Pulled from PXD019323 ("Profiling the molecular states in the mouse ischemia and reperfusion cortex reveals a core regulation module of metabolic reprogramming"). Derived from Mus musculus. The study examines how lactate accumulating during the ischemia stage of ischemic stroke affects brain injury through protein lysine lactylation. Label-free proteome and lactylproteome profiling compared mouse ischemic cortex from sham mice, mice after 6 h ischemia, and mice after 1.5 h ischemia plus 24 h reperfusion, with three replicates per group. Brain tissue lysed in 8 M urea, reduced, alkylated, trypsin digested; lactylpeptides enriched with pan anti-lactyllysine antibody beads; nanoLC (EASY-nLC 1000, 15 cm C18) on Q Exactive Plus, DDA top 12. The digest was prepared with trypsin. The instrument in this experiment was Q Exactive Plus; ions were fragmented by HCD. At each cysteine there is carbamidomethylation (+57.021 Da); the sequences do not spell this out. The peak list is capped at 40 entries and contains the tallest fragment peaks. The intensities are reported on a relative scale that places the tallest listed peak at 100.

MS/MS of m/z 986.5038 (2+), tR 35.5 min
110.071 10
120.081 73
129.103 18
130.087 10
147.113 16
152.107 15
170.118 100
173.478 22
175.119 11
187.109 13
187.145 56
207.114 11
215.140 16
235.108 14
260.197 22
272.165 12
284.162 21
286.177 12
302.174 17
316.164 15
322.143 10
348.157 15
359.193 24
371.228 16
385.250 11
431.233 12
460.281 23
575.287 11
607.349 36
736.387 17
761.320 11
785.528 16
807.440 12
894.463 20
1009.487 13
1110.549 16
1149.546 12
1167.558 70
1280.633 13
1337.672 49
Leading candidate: VSFSK[hydroxyisobutyryl]GIGTDSAEFAELK (probable, 90%)
Modifications: hydroxyisobutyrylation on K5 | Molecular formula: C88H138N20O31 | Calculated monoisotopic mass: 1970.9837 Da | Bond coverage: 13 of 17 | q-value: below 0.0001 | Precursor neutral mass: 1970.993 Da | Order not fixed by the main ion series: V1-S2, F3-K5, A15-E16
Assignments:
147.113	y1
260.197	y2
460.281	y4
607.349	y5
736.387	y6
807.440	y7
894.463	y8
1009.487	y9
1110.549	y10
1167.558	y11
1280.633	y12
1337.672	y13
187.109	b2
129.103	y1-H2O
130.087	y1-NH3
371.228	y3-H2O
1149.546	y11-H2O
575.287	y11-H2O²⁺
316.164	b3-H2O
207.114	int SF-CO
235.108	int SF
284.162	int SK[hydroxyisobutyryl]-H2O
302.174	int SK[hydroxyisobutyryl]
322.143	int SFS
348.157	int AEF
359.193	int SK[hydroxyisobutyryl]G
385.250	int K[hydroxyisobutyryl]GI
120.081	immonium F